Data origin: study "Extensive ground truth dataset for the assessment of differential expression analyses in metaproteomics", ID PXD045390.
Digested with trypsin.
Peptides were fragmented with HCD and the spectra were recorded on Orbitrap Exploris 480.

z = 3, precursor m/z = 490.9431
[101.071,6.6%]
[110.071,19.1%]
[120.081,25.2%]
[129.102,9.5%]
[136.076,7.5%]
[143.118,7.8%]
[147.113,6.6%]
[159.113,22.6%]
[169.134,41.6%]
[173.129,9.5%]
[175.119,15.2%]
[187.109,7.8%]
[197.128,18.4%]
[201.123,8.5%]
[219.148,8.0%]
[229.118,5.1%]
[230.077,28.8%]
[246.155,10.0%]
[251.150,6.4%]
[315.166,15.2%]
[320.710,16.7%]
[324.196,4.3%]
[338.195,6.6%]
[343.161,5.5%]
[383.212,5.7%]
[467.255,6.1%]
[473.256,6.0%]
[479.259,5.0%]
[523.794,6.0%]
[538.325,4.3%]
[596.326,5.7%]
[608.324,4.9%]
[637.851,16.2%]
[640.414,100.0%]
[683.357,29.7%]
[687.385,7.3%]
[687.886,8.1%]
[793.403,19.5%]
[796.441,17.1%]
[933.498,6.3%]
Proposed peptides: {"PVVELHISNVHAR": 0.99}
Modified residues: none | Elemental formula: C65H107N21O18 | Calculated monoisotopic mass: 1469.8103 Da | Matched intensity: 43% | Backbone bonds with an ion: 10 of 12 | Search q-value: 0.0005 | Observed mass: 1469.807 Da | Residues the ladder does not order: V3-E4, N9-V10
Ion assignments: 169.134 -> a2; 683.357 -> y6; 110.071 -> immonium H; 197.128 -> b2; 796.441 -> y7; 637.851 -> y11++; 315.166 -> int(ISN); 175.119 -> y1; 246.155 -> y2; 687.886 -> y12++ M+1; 687.385 -> y12++; 338.195 -> b6++; 933.498 -> y8; 467.255 -> y8++; 523.794 -> y9++; 383.212 -> y3; 596.326 -> y5; 479.259 -> int(VELH); 538.325 -> b5